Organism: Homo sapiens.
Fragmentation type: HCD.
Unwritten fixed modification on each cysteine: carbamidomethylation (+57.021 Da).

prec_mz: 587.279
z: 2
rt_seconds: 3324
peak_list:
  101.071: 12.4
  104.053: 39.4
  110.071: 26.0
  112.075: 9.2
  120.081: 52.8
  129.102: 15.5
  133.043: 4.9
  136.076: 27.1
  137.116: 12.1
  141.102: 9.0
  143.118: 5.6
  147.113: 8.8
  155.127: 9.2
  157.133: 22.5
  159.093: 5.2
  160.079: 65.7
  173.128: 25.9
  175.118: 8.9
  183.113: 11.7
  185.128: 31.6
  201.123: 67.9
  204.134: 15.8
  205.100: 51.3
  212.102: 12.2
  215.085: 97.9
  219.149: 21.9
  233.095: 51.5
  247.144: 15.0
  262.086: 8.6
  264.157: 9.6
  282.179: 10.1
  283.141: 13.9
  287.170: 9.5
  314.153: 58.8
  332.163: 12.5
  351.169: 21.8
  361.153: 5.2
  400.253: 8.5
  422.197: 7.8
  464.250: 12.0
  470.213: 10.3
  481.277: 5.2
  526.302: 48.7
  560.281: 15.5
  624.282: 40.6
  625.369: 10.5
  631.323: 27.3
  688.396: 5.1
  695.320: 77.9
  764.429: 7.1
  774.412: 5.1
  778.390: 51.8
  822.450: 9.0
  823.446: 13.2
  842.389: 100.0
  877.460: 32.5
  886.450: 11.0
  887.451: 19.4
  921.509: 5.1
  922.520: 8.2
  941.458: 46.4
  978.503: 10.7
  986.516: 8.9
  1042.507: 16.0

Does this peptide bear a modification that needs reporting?
Yes, this peptide has oxidation on M8.

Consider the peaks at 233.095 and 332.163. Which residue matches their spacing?
Observed difference: 99.068. Matching residue: valine (V). Residue mass: 99.068.

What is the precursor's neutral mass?
Taking the proton mass 1.00728 off the m/z and then multiplying by 2 gives 1172.543 Da.

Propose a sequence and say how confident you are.
MTVFACLM[Oxidation]GK (0.99)

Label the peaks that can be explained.
104.05: imm M
120.08: imm F
129.10: y1-H2O
133.04: imm C(cam)
147.11: y1
173.13: internal TV-CO
183.11: internal TV-H2O
201.12: internal TV
204.13: y2
205.10: a2
215.09: b2-H2O
219.15: internal VF-CO
233.10: b2
247.14: internal VF
287.17: y3-CH4SO
314.15: b3-H2O
332.16: b3
351.17: y3
400.25: y4-CH4SO
464.25: y4
560.28: y5-CH4SO
624.28: y5
631.32: y6-CH4SO
695.32: y6
778.39: y7-CH4SO
842.39: y7
877.46: y8-CH4SO
941.46: y8
978.50: y9-CH4SO
1042.51: y9

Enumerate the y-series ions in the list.
y1, y2, y3, y4, y5, y6, y7, y8 and y9.